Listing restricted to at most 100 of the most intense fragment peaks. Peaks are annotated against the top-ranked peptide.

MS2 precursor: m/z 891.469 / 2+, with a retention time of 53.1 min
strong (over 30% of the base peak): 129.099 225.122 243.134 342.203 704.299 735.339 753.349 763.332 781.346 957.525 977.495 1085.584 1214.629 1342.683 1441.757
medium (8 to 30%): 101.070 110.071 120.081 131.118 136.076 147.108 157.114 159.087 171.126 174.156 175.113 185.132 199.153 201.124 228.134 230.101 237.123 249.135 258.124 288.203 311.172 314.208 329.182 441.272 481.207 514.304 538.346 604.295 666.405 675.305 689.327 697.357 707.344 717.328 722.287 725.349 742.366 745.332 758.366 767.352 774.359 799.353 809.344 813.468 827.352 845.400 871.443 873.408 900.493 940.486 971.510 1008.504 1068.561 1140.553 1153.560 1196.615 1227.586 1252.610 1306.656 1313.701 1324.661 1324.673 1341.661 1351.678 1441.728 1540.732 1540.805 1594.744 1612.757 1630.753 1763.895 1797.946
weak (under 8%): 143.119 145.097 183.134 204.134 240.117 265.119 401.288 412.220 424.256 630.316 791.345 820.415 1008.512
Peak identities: 204.13 y2+, 604.30 y6+, 767.35 y7+, 977.50 y9+, 1140.55 y10+, 1227.59 y11+, 1540.81 y14+, 329.18 b3+, 225.12 b2-NH3+, 311.17 b3-H2O+, 424.26 b4-H2O+, 101.07 imm Q, 136.08 imm Y
Suggested sequence: LQSLLSYPIYGDEVGK
Certainty: highly likely, 90%
Theoretical neutral mass: 1780.9247 Da
Bonds covered: 8 of 15
Stretches of unproven order: L1-Q2, P8-I9, G11-V14, G15-K16

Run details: The protein sample was treated with trypsin for digestion.